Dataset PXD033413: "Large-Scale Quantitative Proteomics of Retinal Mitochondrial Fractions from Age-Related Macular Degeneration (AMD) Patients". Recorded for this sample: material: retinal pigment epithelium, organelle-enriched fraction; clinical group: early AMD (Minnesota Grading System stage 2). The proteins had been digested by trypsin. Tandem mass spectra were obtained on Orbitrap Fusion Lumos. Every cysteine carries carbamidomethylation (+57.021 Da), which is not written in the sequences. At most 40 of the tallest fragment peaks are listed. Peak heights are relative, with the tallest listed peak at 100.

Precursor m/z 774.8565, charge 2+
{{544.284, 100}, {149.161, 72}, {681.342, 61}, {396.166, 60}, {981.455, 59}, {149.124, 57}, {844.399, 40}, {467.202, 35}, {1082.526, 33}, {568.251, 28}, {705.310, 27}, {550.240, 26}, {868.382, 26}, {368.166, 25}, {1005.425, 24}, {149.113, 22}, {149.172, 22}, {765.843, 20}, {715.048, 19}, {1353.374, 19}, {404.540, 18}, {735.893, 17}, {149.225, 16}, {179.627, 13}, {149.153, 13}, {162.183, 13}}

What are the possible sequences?
1) (-17.03)-QFHATHYHPSNAR (very high)

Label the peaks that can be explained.
368.17 [a(3)]; 396.17 [b(3)]; 467.20 [b(4)]; 544.28 [y(5)]; 550.24 [b(5)-18]; 568.25 [b(5)]; 681.34 [y(6)]; 705.31 [b(6)]; 765.84 [precursor-18^2]; 844.40 [y(7)]; 868.38 [b(7)]; 981.46 [y(8)]; 1005.43 [b(8)]

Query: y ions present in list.
y5, y6, y7 and y8.

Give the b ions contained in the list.
b3, b4, b5, b6, b7 and b8.